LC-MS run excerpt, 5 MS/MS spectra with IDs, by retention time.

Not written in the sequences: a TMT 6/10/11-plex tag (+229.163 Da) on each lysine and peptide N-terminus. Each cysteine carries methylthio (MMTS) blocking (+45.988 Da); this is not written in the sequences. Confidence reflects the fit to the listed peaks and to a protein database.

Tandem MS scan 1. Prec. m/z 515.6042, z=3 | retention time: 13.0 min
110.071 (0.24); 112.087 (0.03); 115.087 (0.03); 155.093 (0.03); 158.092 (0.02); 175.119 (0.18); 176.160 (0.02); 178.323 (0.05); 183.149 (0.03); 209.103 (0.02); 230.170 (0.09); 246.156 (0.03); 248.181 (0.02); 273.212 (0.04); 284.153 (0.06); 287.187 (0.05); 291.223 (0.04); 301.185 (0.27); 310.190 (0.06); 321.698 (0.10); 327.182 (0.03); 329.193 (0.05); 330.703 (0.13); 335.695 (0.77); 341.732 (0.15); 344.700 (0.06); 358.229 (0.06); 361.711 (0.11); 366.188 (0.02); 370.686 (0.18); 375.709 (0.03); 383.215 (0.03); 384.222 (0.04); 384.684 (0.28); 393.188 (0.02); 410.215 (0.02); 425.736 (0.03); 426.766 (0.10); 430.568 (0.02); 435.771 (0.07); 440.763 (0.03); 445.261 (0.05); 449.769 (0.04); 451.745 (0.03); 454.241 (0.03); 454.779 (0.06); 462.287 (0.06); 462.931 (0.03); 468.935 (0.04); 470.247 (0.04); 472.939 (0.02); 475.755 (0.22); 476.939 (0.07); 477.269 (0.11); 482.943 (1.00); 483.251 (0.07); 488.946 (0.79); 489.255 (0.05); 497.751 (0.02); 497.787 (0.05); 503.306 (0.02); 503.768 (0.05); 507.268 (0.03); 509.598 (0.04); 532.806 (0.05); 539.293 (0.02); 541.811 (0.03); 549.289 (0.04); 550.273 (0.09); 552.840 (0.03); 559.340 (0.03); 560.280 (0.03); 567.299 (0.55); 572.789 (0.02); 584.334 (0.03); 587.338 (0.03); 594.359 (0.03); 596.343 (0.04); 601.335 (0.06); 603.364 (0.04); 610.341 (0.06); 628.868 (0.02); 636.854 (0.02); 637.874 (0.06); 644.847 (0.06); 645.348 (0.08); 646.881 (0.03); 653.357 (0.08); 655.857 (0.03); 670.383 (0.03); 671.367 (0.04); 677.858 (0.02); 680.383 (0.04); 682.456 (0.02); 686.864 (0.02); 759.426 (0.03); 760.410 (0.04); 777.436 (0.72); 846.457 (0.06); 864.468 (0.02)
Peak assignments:
* 175.119 = y1 +R
* 246.156 = y2 +A
* 383.215 = y3 +H
* 470.247 = y4 +S
* 567.299 = y5 +P
* 284.153 = y5++
* 680.383 = y6 +L
* 777.436 = y7 +P
* 358.229 = b1 +Q
* 445.261 = b2 +S
* 301.185 = b3++ +R
* 384.684 = b4++ +S[Phospho]
* 158.092 = y1-NH3
* 366.188 = y3-NH3
* 549.289 = y5-H2O
* 550.273 = y5-NH3
* 759.426 = y7-H2O
* 760.410 = y7-NH3
* 846.457 = y8-H3PO4
* 584.334 = b3-NH3
* 670.383 = b4-H3PO4
* 335.695 = b4-H3PO4++
* 384.222 = b5-H3PO4++
* 440.763 = b6-H3PO4++
* 532.806 = b8-H3PO4++
* 572.789 = b8-H2O++
* 601.335 = b9-H3PO4++
* 636.854 = b10-H3PO4++
* 482.943 = precursor-H3PO4+++
* 509.598 = precursor-H2O+++
* 209.103 = int HA
* 393.188 = int PSHA
* 110.071 = imm(H)
* 112.087 = imm(R-NH3)
* 230.170 = intact tag
Top candidate: QSRS[Phospho]PLPSHAR
How sure: 99%

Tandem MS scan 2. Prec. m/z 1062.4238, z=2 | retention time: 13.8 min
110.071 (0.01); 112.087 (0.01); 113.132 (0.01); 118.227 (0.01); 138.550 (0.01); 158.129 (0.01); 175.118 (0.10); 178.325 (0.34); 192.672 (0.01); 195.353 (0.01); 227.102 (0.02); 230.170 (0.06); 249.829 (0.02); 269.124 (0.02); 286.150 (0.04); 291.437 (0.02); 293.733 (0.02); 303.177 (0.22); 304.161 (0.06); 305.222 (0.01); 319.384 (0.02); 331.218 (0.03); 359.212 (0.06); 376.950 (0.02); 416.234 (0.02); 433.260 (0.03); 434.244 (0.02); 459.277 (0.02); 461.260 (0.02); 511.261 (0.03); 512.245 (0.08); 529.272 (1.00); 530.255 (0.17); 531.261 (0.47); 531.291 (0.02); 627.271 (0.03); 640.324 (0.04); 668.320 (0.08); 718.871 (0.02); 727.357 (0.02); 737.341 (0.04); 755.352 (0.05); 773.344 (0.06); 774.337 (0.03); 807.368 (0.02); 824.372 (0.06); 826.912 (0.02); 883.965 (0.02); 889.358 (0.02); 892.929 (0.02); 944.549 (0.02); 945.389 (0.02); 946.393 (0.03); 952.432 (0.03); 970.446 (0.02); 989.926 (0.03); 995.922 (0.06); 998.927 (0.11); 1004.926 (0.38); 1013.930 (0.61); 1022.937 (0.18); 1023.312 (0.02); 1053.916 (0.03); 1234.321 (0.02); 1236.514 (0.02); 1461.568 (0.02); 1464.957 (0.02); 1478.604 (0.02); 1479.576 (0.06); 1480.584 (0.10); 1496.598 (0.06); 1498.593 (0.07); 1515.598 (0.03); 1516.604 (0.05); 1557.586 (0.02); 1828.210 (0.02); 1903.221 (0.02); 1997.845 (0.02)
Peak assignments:
* 175.118 = y1 +R
* 303.177 = y2 +Q
* 529.272 = y4 +PE
* 773.344 = y6 +ED
* 945.389 = y8 +GD
* 359.212 = b1 +E
* 416.234 = b2 +G
* 531.261 = b3 +D
* 668.320 = b4 +H
* 755.352 = b5 +S
* 286.150 = y2-NH3
* 511.261 = y4-H2O
* 512.245 = y4-NH3
* 627.271 = y5-NH3
* 737.341 = b5-H2O
* 824.372 = b6-H3PO4
* 952.432 = b7-H3PO4
* 331.218 = a1
* 640.324 = a4
* 727.357 = a5
* 1053.916 = precursor-NH3++
* 227.102 = int PE
* 110.071 = imm(H)
* 112.087 = imm(R-NH3)
* 230.170 = intact tag
Top candidate: EGDHSS[Phospho]QEGDEDPEQR
How sure: 95%

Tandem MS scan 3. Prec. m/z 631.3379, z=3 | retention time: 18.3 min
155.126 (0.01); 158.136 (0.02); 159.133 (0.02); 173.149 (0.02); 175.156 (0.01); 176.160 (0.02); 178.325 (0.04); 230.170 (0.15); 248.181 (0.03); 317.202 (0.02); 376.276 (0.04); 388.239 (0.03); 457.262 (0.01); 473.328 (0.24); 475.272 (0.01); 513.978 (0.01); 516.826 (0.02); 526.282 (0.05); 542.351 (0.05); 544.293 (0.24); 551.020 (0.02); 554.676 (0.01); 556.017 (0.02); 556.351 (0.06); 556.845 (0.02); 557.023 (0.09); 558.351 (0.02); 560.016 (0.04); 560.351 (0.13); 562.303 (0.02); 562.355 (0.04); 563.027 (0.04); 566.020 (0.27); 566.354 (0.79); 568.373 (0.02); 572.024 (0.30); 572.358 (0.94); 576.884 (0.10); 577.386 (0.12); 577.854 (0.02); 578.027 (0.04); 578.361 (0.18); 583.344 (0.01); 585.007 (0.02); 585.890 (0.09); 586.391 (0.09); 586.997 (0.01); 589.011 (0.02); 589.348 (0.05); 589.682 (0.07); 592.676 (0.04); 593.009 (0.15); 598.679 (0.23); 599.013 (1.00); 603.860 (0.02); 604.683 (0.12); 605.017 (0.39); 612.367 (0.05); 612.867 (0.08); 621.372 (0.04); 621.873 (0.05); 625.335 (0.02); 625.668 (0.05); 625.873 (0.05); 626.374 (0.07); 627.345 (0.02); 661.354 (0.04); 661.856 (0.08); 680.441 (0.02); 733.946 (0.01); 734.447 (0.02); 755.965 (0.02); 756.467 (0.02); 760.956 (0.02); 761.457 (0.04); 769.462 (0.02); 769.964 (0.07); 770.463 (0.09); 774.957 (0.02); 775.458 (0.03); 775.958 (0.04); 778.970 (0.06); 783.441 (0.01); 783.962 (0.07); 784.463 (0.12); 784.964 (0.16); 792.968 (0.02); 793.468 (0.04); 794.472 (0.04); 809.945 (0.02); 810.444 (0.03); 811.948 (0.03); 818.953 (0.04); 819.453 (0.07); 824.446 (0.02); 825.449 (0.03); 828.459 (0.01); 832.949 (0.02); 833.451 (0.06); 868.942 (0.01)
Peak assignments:
* 376.276 = y1 +K
* 473.328 = y2 +P
* 625.873 = y6++
* 317.202 = b1 +S
* 388.239 = b2 +A
* 475.272 = b3 +S
* 542.351 = y3-H3PO4
* 576.884 = y6-H3PO4++
* 457.262 = b3-H2O
* 544.293 = b4-H3PO4
* 577.854 = b7-H3PO4++
* 661.354 = b8-H3PO4++
* 598.679 = precursor-H3PO4+++
* 625.335 = precursor-H2O+++
* 625.668 = precursor-NH3+++
* 230.170 = intact tag
* 577.386 = y6-H3PO4++ 13C
* 626.374 = y6++ 13C
Top candidate: SASS[Phospho]PKRS[Phospho]PK
How sure: 90%

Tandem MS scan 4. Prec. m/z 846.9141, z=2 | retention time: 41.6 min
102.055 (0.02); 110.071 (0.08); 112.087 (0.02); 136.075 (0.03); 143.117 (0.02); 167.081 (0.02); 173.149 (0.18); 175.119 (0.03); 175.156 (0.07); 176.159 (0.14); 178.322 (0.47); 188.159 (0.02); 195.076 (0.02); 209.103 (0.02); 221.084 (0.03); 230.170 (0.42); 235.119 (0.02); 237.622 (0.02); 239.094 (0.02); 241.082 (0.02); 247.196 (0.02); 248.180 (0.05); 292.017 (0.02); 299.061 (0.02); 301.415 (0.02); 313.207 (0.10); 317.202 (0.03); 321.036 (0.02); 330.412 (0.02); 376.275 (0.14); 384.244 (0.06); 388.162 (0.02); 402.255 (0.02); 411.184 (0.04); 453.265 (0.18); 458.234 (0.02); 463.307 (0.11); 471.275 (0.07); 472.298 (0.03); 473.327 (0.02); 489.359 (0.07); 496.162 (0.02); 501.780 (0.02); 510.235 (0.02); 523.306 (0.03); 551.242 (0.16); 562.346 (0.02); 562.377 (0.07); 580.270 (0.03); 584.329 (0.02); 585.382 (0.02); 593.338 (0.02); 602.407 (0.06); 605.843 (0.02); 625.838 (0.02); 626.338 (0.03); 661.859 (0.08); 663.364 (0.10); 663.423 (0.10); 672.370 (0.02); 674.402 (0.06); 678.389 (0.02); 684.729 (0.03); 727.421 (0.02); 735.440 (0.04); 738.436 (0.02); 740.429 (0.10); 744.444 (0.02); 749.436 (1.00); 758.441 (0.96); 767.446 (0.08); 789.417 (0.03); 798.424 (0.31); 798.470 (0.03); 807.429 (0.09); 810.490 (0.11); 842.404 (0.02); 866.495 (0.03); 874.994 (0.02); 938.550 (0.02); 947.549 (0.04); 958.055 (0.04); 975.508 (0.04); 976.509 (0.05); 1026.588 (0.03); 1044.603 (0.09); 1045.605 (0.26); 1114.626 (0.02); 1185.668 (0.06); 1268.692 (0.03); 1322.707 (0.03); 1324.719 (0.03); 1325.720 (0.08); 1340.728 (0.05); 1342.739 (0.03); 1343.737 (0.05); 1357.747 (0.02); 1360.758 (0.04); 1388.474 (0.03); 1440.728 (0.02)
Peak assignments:
* 376.275 = y1 +K
* 463.307 = y2 +S
* 562.377 = y3 +V
* 663.423 = y4 +T
* 810.490 = y5 +F
* 947.549 = y6 +H
* 1044.603 = y7 +P
* 411.184 = b1 +T[Phospho]
* 1026.588 = y7-H2O
* 384.244 = b2-H3PO4
* 551.242 = b3-H3PO4
* 110.071 = imm(H)
* 230.170 = intact tag
Top candidate: T[Phospho]AS[Phospho]PHFTVSK
How sure: 90%

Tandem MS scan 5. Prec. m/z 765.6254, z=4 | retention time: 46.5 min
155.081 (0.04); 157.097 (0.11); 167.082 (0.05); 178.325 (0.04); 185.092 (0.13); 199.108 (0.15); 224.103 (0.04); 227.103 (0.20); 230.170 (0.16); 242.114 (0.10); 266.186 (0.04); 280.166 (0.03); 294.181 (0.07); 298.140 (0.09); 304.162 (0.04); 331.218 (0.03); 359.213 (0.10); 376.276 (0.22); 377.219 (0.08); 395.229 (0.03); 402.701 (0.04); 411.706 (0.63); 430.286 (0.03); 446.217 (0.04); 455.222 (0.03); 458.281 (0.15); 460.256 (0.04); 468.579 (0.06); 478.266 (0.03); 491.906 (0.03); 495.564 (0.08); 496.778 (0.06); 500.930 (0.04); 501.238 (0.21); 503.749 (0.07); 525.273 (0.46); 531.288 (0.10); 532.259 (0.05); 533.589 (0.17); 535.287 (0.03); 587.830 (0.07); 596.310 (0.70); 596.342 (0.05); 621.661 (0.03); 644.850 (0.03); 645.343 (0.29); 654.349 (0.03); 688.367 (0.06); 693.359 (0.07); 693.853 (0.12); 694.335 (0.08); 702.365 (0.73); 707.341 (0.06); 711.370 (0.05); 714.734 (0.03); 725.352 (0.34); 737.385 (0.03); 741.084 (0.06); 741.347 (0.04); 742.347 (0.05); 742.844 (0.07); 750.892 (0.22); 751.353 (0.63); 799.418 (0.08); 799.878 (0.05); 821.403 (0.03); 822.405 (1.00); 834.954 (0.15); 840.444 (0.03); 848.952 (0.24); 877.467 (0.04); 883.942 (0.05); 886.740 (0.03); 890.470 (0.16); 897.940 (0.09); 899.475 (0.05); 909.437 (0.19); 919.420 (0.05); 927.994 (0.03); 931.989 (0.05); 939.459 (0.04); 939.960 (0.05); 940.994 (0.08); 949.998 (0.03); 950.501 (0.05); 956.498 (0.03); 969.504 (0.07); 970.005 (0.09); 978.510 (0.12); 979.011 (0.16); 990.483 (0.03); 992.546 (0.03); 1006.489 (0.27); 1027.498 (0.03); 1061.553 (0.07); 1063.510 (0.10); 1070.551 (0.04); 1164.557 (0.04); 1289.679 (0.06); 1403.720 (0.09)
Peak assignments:
* 376.276 = y1 +K
* 525.273 = y2 +C
* 596.310 = y3 +A
* 725.352 = y4 +E
* 822.405 = y5 +P
* 411.706 = y5++
* 909.437 = y6 +S
* 455.222 = y6++
* 1006.489 = y7 +P
* 503.749 = y7++
* 1063.510 = y8 +G
* 532.259 = y8++
* 1164.557 = y9 +T
* 359.213 = b1 +E
* 458.281 = b2 +V
* 992.546 = b7
* 496.778 = b7++
* 694.335 = b10++ +S[Phospho]LD
* 751.353 = b11++ +N
* 501.238 = b11+++
* 799.878 = b12++ +P
* 533.589 = b12+++
* 897.940 = b14++ +PV
* 1027.498 = b17++ +TTG
* 707.341 = y4-H2O
* 402.701 = y5-H2O++
* 446.217 = y6-H2O++
* 531.288 = b8-H3PO4++
* 587.830 = b9-H3PO4++
* 1289.679 = b10-H3PO4
* 645.343 = b10-H3PO4++
* 1403.720 = b11-H3PO4
* 702.365 = b11-H3PO4++
* 742.347 = b11-H2O++
* 742.844 = b11-NH3++
* 750.892 = b12-H3PO4++
* 799.418 = b13-H3PO4++
* 848.952 = b14-H3PO4++
* 899.475 = b15-H3PO4++
* 939.459 = b15-H2O++
* 939.960 = b15-NH3++
* 949.998 = b16-H3PO4++
* 990.483 = b16-NH3++
* 978.510 = b17-H3PO4++
* 1070.551 = b19-H3PO4++
* 331.218 = a1
* 430.286 = a2
* 155.081 = int PG
* 157.097 = int PS-CO
* 167.082 = int PS-H2O
* 185.092 = int PS
* 199.108 = int PE-CO
* 224.103 = int GPS-H2O
* 227.103 = int PE
* 242.114 = int GPS
* 294.181 = int PPV
* 298.140 = int PEA
* 395.229 = int PPVT
* 230.170 = intact tag
* 950.501 = b16-H3PO4++ 13C
* 979.011 = b17-H3PO4++ 13C
Top candidate: EVPGRSHS[Phospho]LDNPPVTTGPSPEACK
How sure: 98%

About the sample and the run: The sample derives from Mus musculus. Sample conditions: strain: C57BL/6J; material: quadriceps muscle; extract: TiO2 phosphopeptide enrichment (acetyl-lysine flow-through); sex: male; mixed groups: young, aged, aged + Corylin, pooled reference. Proteolysis was carried out with trypsin. Instrument | Orbitrap Fusion Lumos.